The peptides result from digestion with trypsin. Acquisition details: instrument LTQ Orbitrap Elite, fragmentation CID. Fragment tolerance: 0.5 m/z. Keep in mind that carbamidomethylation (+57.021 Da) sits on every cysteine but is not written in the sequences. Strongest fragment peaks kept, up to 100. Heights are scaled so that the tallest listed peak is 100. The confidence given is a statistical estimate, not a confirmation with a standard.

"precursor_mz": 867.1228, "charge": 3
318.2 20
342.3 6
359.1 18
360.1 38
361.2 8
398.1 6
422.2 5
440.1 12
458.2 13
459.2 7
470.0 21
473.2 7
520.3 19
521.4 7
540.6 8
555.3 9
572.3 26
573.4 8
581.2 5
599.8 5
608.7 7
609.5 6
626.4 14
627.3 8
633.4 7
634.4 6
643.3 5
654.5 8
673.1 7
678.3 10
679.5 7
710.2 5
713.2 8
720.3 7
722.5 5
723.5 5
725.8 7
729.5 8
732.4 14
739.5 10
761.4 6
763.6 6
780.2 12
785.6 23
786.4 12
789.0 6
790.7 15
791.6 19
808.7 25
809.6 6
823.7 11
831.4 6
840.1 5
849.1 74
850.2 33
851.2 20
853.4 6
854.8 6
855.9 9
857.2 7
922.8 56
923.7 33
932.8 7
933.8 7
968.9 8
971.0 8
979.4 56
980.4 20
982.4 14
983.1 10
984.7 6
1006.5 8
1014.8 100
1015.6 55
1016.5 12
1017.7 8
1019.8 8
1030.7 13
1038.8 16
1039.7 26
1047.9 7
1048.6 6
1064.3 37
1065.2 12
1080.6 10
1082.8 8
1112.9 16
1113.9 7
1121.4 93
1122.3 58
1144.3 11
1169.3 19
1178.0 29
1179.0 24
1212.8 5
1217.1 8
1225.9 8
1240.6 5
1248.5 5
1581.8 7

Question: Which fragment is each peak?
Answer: 713.2 -> y7; 982.4 -> y9; 540.6 -> y10(2+); 673.1 -> y12(2+); 729.5 -> y13(2+); 520.3 -> y14(3+); 808.7 -> y15(2+); 922.8 -> y17(2+); 979.4 -> y18(2+); 1014.8 -> y19(2+); 1064.3 -> y20(2+); 1121.4 -> y21(2+); 1178.0 -> y22(2+); 785.6 -> y22(3+); 359.1 -> b3; 473.2 -> b4; 572.3 -> b5; 643.3 -> b6; 555.3 -> b5-NH3; 626.4 -> b6-NH3; 739.5 -> b7-NH3; 853.4 -> b8-NH3; 573.4 -> b5 M+1

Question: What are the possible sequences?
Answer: NMINVALNNGTLQHPVK(+42.01)GVHTGSR
ID confidence: 99%

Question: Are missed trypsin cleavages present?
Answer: None were missed.

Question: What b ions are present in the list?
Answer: b3, b4, b5 and b6.